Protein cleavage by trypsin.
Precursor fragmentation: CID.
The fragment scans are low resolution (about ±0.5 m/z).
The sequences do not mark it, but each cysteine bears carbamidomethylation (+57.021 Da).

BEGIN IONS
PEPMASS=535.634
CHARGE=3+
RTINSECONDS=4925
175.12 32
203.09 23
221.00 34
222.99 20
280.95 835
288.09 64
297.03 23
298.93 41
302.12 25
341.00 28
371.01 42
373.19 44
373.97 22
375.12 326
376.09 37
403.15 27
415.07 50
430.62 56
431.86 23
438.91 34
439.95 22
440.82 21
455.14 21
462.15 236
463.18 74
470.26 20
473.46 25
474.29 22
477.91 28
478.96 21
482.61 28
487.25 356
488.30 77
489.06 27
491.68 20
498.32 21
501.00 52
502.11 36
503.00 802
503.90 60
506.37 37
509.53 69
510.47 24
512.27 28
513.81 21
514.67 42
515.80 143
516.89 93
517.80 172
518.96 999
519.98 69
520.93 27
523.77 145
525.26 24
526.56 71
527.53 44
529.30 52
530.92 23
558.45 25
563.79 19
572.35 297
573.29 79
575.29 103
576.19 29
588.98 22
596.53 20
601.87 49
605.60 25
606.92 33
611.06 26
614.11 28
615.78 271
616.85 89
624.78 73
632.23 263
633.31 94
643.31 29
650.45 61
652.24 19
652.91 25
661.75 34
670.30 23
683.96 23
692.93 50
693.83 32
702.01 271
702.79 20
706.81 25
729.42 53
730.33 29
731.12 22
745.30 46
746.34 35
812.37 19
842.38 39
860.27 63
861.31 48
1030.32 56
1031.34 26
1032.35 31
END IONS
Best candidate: AMVTVQVMLGLSSLR
Match probability: 0.99
PTMs: none | Chemical formula: C69H125N19O20S2 | Theoretical neutral mass: 1603.8790 Da | Explained intensity: 32% | Bonds covered: 8 of 14 | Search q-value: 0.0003 | Observed mass: 1603.880 Da
Fragment ions: 203.09: b2 | 302.12: b3 | 375.12: y3 | 376.09: y3 iso1 | 403.15: b4 | 462.15: y4 | 463.18: y4 iso1 | 487.25: b9(2+) | 515.80: b10(2+) | 572.35: b11(2+) | 575.29: y5 | 576.19: y5 iso1 | 615.78: b12(2+) | 632.23: y6 | 633.31: y6 iso1 | 702.01: y13(2+) | 745.30: y7 | 860.27: b8